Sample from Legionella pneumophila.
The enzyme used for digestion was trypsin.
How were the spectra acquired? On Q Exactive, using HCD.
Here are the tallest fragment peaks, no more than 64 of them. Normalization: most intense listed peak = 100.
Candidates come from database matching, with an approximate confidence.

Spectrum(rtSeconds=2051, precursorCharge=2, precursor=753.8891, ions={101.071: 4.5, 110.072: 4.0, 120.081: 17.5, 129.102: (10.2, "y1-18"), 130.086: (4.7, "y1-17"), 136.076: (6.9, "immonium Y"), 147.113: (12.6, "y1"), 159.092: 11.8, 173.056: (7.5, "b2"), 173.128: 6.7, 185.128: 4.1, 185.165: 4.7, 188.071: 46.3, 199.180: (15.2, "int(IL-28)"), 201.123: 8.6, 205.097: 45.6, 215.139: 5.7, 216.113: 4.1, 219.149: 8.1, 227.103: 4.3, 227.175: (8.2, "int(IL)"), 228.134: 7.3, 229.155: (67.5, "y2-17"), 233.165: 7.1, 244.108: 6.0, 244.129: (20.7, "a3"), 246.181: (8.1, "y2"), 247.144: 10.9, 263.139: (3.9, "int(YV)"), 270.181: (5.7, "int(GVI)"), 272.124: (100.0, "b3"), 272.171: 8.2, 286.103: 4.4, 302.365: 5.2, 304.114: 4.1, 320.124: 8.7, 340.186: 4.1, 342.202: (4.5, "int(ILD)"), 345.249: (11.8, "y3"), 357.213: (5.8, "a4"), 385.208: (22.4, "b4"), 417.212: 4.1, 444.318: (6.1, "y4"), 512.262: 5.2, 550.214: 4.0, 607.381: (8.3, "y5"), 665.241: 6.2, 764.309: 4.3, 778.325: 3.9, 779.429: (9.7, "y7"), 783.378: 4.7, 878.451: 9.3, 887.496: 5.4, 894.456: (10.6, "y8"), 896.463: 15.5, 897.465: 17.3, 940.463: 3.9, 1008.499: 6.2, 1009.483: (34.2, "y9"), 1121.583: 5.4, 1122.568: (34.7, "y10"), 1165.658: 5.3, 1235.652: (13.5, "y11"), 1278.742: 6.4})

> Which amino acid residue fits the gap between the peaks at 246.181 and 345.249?
Taking the difference yields 99.068, in agreement with valine (V), residue mass 99.068.

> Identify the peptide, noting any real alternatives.
#1 DGVILDN[Deamidated]GDYVVVK (prob. 0.99)

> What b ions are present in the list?
b2, b3 and b4.

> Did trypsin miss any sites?
There are none.

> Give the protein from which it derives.
Periplasmic chaperone PpiD (JBJ86_07665, A0AAN5PJ34), residues 562 to 575; it is shared, with other genes numbering 5.

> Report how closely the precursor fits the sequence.
The theoretical value, m/z 753.8879, yields a relative error of +1.5 ppm.